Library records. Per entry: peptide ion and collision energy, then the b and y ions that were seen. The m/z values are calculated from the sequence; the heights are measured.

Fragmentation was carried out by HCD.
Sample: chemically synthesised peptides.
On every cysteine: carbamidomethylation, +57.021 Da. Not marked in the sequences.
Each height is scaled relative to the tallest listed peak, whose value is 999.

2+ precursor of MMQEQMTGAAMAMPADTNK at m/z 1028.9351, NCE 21
261.156=30 <y(2)>
263.088=20 <b(2)>
362.203=60 <y(3)>
391.147=80 <b(3)>
477.230=40 <y(4)>
520.189=90 <b(4)>
548.267=20 <y(5)>
645.320=999 <y(6)>
648.248=90 <b(5)>
776.361=300 <y(7)>
779.288=130 <b(6)>
847.398=240 <y(8)>
880.336=100 <b(7)>
897.895=150 <y(17)++>
937.358=50 <b(8)>
963.415=40 <y(18)++>
978.438=300 <y(9)>
1049.475=410 <y(10)>
1079.432=210 <b(10)>
1120.513=110 <y(11)>
1177.534=310 <y(12)>
1210.472=120 <b(11)>
1278.582=300 <y(13)>
1281.509=260 <b(12)>
1409.622=200 <y(14)>
1412.550=330 <b(13)>
1537.681=80 <y(15)>
1695.667=30 <b(16)>
1794.782=20 <y(17)>

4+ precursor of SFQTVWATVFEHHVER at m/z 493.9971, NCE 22
202.119=10 <y(3)++>
235.108=250 <b(2)>
339.178=50 <y(5)++>
351.514=40 <y(8)+++>
363.166=60 <b(3)>
385.196=180 <y(9)+++>
403.699=20 <y(6)++>
408.876=160 <y(10)+++>
464.214=160 <b(4)>
470.902=310 <y(11)+++>
477.233=579 <y(7)++>
526.767=360 <y(8)++>
537.607=70 <y(13)+++>
540.289=50 <y(4)>
563.282=110 <b(5)>
577.291=999 <y(9)++>
580.294=370 <y(14)+++>
612.810=859 <y(10)++>
677.348=20 <y(5)>
705.849=769 <y(11)++>
749.362=90 <b(6)>
755.383=60 <y(12)++>
805.907=30 <y(13)++>
806.390=20 <y(6)>
953.459=20 <y(7)>

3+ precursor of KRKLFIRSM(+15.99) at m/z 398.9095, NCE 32
166.053=183 <y(1)>
207.153=183 <b(3)++>
253.085=110 <y(2)>
263.695=134 <b(4)++>
285.203=414 <b(2)>
337.229=195 <b(5)++>
393.771=110 <b(6)++>
409.186=585 <y(3)>
413.298=341 <b(3)>
471.822=73 <b(7)++>
515.338=134 <b(8)++>
522.270=999 <y(4)>
526.382=134 <b(4)>
533.813=97 <y(8)++>
669.339=573 <y(5)>
673.451=61 <b(5)>
782.423=49 <y(6)>

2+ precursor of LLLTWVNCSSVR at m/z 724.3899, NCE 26
175.119=70 <y(1)>
227.175=839 <b(2)>
274.187=20 <y(2)>
340.259=230 <b(3)>
361.219=50 <y(3)>
441.307=210 <b(4)>
448.251=100 <y(4)>
504.240=170 <y(8)++>
554.764=120 <y(9)++>
608.282=120 <y(5)>
611.306=280 <y(10)++>
627.386=70 <b(5)>
667.848=50 <y(11)++>
722.325=789 <y(6)>
726.455=40 <b(6)>
821.393=999 <y(7)>
1007.473=929 <y(8)>
1108.520=999 <y(9)>
1221.604=460 <y(10)>

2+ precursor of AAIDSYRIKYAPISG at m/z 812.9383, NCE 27
143.081=91 <b(2)>
256.166=91 <b(3)>
371.193=91 <b(4)>
373.208=999 <y(4)>
444.245=272 <y(5)>
607.309=45 <y(6)>
626.838=136 <b(11)++>
627.846=182 <y(11)++>
675.364=182 <b(12)++>
685.359=45 <y(12)++>
731.906=409 <b(13)++>
735.404=45 <y(7)>
741.901=136 <y(13)++>
775.422=182 <b(14)++>
777.389=136 <b(7)>
890.473=136 <b(8)>
1018.568=272 <b(9)>
1181.631=272 <b(10)>
1252.668=908 <b(11)>
1369.711=91 <y(12)>

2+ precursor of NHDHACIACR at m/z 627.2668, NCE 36
175.119=330 <y(1)>
252.109=739 <b(2)>
335.150=110 <y(2)>
367.136=280 <b(3)>
368.135=40 <b(6)++>
406.187=220 <y(3)>
444.202=130 <y(7)++>
501.716=130 <y(8)++>
504.195=30 <b(4)>
519.271=140 <y(4)>
570.245=110 <y(9)++>
575.232=170 <b(5)>
679.301=509 <y(5)>
735.263=30 <b(6)>
750.339=809 <y(6)>
887.397=999 <y(7)>
1002.424=719 <y(8)>

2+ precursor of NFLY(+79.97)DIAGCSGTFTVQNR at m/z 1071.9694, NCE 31
175.119=160 <y(1)>
262.119=120 <b(2)>
289.162=110 <y(2)>
375.203=290 <b(3)>
417.220=320 <y(3)>
617.337=270 <y(5)>
618.232=100 <b(4)>
733.259=290 <b(5)>
764.405=110 <y(6)>
846.343=120 <b(6)>
922.474=150 <y(8)>
1009.506=320 <y(9)>
1169.537=90 <y(10)>
1226.558=999 <y(11)>
1297.595=959 <y(12)>
1410.679=100 <y(13)>
1525.706=150 <y(14)>

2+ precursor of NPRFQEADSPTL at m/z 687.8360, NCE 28
233.150=80 <y(2)>
330.202=609 <y(3)>
417.234=100 <y(4)>
479.723=70 <b(8)++>
515.273=40 <b(4)>
523.239=90 <b(9)++>
571.765=80 <b(10)++>
622.289=90 <b(11)++>
643.331=110 <b(5)>
772.374=130 <b(6)>
843.411=120 <b(7)>
958.438=529 <b(8)>
1045.470=999 <b(9)>
1243.570=50 <b(11)>

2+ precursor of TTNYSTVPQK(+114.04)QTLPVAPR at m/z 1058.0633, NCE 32
203.103=20 <b(2)>
272.172=80 <y(2)>
317.146=70 <b(3)>
343.209=70 <y(3)>
480.209=70 <b(4)>
539.330=250 <y(5)>
567.241=10 <b(5)>
652.414=40 <y(6)>
668.289=10 <b(6)>
674.888=110 <y(11)++>
724.423=20 <y(12)++>
753.462=60 <y(7)>
767.357=10 <b(7)>
881.520=70 <y(8)>
1123.658=50 <y(9)>
1251.717=20 <y(10)>
1348.770=999 <y(11)>
1447.838=70 <y(12)>
1548.886=60 <y(13)>
1635.918=50 <y(14)>